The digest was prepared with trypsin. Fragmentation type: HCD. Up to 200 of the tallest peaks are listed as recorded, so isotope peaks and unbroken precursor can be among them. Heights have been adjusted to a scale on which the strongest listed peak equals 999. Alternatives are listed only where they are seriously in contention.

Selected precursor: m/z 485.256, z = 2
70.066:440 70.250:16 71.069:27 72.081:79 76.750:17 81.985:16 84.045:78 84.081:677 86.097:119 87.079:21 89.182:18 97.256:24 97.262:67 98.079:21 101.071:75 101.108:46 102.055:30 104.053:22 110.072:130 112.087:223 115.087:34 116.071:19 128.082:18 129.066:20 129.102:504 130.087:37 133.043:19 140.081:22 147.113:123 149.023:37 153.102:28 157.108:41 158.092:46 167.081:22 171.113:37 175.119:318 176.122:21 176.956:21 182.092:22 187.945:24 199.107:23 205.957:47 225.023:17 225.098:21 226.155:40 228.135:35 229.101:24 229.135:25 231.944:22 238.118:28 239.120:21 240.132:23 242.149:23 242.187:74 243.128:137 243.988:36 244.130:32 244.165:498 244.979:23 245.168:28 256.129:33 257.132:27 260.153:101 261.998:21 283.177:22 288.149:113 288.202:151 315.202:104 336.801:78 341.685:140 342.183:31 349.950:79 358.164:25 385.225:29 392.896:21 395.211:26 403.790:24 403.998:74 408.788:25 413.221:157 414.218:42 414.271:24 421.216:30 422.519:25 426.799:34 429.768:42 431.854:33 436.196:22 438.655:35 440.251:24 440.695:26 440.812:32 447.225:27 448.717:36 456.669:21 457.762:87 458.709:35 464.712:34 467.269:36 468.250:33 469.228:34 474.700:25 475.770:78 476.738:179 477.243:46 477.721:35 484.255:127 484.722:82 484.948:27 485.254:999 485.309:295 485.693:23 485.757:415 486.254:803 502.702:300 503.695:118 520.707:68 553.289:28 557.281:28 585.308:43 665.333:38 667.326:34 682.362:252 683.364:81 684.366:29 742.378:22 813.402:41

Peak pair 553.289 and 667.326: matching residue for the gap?
The spacing comes out at 114.037. That corresponds to asparagine (N), residue mass 114.043.

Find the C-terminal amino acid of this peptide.
R = arginine.

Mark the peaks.
70.066 immonium P, 71.069 immonium P 13C, 84.045 immonium Q-NH3, 101.071 immonium Q, 104.053 immonium M, 112.087 immonium R-NH3, 157.108 y1-H2O, 158.092 y1-NH3, 175.119 y1, 176.122 y1 13C, 260.153 a2, 288.149 b2, 341.685 y6(2+), 476.738 precursor-NH3(2+), 477.243 precursor-NH3(2+) 13C, 485.254 precursor(2+), 485.757 precursor(2+) 13C, 553.289 b5, 585.308 y5, 665.333 y6-NH3, 667.326 b6, 682.362 y6, 683.364 y6 13C, 684.366 y6 13C2, 813.402 y7

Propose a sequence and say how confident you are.
RMPPANQR (very high, 99%)

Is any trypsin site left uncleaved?
1 missed, following R1.

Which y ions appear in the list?
y1, y5, y6 and y7.

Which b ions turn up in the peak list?
b2, b5 and b6.